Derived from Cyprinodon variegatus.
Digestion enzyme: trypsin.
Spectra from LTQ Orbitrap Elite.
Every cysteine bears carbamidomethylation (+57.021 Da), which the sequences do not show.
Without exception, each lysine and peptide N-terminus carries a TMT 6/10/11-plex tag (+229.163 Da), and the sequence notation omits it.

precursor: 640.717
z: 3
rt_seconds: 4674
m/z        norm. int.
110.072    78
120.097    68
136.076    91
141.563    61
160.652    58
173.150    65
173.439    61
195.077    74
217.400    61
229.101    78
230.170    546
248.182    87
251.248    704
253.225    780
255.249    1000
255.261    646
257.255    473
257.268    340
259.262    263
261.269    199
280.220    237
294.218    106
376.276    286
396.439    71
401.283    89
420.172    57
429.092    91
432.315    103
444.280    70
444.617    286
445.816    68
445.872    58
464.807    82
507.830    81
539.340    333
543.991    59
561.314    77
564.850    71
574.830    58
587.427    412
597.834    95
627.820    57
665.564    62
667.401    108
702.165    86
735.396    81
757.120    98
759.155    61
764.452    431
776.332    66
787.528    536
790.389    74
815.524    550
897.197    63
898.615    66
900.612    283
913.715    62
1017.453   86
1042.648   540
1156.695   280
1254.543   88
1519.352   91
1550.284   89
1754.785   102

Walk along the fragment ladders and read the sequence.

With m/z 640.717 and charge 3+, the precursor has a neutral mass of 1919.129 Da.

y ladder, read from the C-terminal end, beginning with water plus a proton (19.018):
y1 376.276: +357.258 = K(+229.16)
y2 539.340: +163.064 = Y
y3 667.401: +128.061 = Q
y4 764.452: +97.051 = P
From the last y ion to the intact peptide (MH+): 1155.68 = a gap, left open

b ions: N-terminus first, starting mass one proton (1.007):
b1 587.427: +586.420 = K(+229.16) with the terminal +229.16
b3 815.524: +228.097 = a gap that may be D + L/I, or E + V, or M + P, or N + N (this step gives no order)
b5 1042.648: +227.124 = a gap that may be A + R, or L/I + N, or Q + V (this step gives no order)
b6 1156.695: +114.047 = N

Result: K[gap 228.097][gap 227.124]NPQYK, incomplete where a mass is shown.

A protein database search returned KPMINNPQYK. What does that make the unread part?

228.097: PM, 228.093 by calculation
227.124: IN, 227.127 by calculation
Calculated mass 1919.127 Da; observed 1919.129 Da.

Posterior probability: 99%
Peak assignments: 376.28: y(1)+ | 539.34: y(2)+ | 667.40: y(3)+ | 764.45: y(4)+ | 587.43: b(1)+ | 294.22: b(1)++ | 815.52: b(3)+ | 464.81: b(4)++ | 1042.65: b(5)+ | 1156.70: b(6)+ | 787.53: a(3)+ | 136.08: imm Y | 230.17: cleaved tag